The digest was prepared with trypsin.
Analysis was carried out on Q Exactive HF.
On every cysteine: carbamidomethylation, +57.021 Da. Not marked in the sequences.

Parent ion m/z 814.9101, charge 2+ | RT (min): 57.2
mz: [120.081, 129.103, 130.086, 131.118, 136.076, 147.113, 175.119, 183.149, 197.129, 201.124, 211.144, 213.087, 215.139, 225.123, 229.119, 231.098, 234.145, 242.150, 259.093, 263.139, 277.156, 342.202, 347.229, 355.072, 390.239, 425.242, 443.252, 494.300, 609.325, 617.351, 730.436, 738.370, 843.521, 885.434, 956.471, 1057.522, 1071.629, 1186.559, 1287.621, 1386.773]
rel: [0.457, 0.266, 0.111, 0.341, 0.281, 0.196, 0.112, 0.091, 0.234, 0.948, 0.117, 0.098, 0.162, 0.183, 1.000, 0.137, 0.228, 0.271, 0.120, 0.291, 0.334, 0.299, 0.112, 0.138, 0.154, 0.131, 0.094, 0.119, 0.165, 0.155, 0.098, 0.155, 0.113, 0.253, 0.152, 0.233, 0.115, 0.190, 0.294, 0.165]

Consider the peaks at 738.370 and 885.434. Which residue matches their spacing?
gap=147.064; residue=phenylalanine (F); residue mass=147.068

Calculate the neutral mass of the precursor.
Multiplying (m/z − 1.00728) by 2 gives a neutral mass of 1627.806 Da.

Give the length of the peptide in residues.
14 residues long.

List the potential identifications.
  DLLTETAFEDFISK (firm)

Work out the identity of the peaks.
mz,ion
120.081,F immonium
129.103,y(1)-H2O
130.086,y(1)-NH3
147.113,y(1)
197.129,internal-LT-H2O
201.124,a(2)
213.087,internal-TE-H2O
215.139,internal-LT
229.119,b(2)
231.098,internal-TE
234.145,y(2)
342.202,b(3)
347.229,y(3)
425.242,b(4)-H2O
443.252,b(4)
494.300,y(4)
609.325,y(5)
738.370,y(6)
885.434,y(7)
956.471,y(8)
1057.522,y(9)
1186.559,y(10)
1287.621,y(11)

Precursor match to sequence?
Referenced to the computed m/z of 814.9063, the error is +4.6 ppm.

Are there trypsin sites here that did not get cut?
No.

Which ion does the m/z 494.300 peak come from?
m/z 494.300 is labelled y(4), which refers to the last 4 residues (FISK), charge 1+.

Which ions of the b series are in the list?
b2, b3 and b4.